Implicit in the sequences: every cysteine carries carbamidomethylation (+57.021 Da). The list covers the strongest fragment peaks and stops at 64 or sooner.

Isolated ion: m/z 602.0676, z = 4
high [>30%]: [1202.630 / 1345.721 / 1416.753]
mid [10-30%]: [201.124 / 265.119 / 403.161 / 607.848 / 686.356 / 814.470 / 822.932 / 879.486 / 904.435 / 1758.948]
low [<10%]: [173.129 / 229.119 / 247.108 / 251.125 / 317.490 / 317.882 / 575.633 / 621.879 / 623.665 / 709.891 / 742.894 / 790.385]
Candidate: EYQVQLDIAMQSGKPKEIAEK, high
Mods: none
Chemical formula: C105H173N27O35S
Calculated monoisotopic mass: 2404.2308 Da
Mass error: +4.4 ppm
Matched intensity: 47%
Backbone bonds with an ion: 6 of 20
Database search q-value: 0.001
Assigned peaks: 201.124 internal LD-CO, 229.119 internal LD, 265.119 a2, 403.161 b3-H2O, 607.848 y11(2+), 814.470 y7, 822.932 y15(2+), 879.486 y16(2+), 1345.721 y12, 1416.753 y13

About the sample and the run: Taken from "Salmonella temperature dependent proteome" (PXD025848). The sample is from Salmonella enterica subsp. enterica serovar Typhimurium str. 14028S. Sample details: strain: 14028s (NCTC 12023); genotype: wild type; material: whole cell lysate; treatment: growth temperature 20 °C; medium: LB medium. Protease used: trypsin. Which instrument? Q Exactive.